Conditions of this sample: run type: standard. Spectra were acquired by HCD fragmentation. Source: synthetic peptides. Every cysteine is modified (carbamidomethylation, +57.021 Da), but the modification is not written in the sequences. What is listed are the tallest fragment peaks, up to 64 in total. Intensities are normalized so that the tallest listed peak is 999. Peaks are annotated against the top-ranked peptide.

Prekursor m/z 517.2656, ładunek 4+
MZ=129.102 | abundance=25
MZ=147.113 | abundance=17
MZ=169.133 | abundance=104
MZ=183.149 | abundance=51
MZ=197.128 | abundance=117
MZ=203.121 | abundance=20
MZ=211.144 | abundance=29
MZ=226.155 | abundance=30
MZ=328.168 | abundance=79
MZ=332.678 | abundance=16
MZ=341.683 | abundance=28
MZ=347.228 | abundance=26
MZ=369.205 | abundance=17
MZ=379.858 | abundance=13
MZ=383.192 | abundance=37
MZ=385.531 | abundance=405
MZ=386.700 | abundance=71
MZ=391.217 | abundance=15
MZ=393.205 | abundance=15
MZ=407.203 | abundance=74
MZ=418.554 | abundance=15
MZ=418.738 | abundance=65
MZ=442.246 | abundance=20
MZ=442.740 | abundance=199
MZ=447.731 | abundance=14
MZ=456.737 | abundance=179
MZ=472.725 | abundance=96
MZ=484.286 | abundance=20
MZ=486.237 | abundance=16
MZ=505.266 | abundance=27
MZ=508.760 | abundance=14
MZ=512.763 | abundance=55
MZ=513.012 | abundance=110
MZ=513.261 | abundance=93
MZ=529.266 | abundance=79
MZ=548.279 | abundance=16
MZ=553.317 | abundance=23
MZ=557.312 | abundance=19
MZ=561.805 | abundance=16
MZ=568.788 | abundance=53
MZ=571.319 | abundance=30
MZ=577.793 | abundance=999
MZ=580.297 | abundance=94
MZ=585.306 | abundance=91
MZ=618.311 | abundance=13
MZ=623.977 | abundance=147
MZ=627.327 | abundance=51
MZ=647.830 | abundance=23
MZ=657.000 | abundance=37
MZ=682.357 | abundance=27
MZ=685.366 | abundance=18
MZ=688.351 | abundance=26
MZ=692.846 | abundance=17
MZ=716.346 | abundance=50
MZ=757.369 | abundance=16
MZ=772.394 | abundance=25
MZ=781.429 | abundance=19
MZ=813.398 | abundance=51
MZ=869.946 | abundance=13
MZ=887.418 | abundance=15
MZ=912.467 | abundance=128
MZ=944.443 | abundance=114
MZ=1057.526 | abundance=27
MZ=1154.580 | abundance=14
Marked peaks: 147.11 y1, 347.23 y3, 484.29 y4, 571.32 y5, 685.37 y6, 772.39 y7, 386.70 y7²⁺, 887.42 y8, 944.44 y9, 472.73 y9²⁺, 1057.53 y10, 529.27 y10²⁺, 1154.58 y11, 577.79 y11²⁺, 385.53 y11³⁺, 627.33 y12²⁺, 418.55 y12³⁺, 692.85 y13²⁺, 757.37 y14²⁺, 869.95 y16²⁺, 580.30 y16³⁺, 623.98 y17³⁺, 657.00 y18³⁺, 197.13 b2, 328.17 b3, 553.32 b5, 682.36 b6, 341.68 b6²⁺, 813.40 b7, 407.20 b7²⁺, 912.47 b8, 456.74 b8²⁺, 505.27 b9²⁺, 561.81 b10²⁺, 647.83 b12²⁺, 129.10 y1-H2O, 568.79 y11-H2O²⁺, 332.68 b6-H2O²⁺, 447.73 b8-H2O²⁺, 169.13 a2, 512.76 parent-H2O⁴⁺, 513.01 parent-NH3⁴⁺, 183.15 int(PL-CO), 211.14 int(PL), 226.16 int(PK), 383.19 int(PLGD), 486.24 int(MPKE), 585.31 int(PKEMV), 513.26 parent-NH3⁴⁺+i
Sequence: PVMPKEMVPLGDSNSHSLK - firm, 99%
Chemical formula: C89H148N24O28S2
Monoisotopic mass: 2065.0336 Da
Mass error: -0.2 ppm
Measured neutral mass: 2065.033 Da
Residues whose order the peaks leave open: P4-K5, S17-L18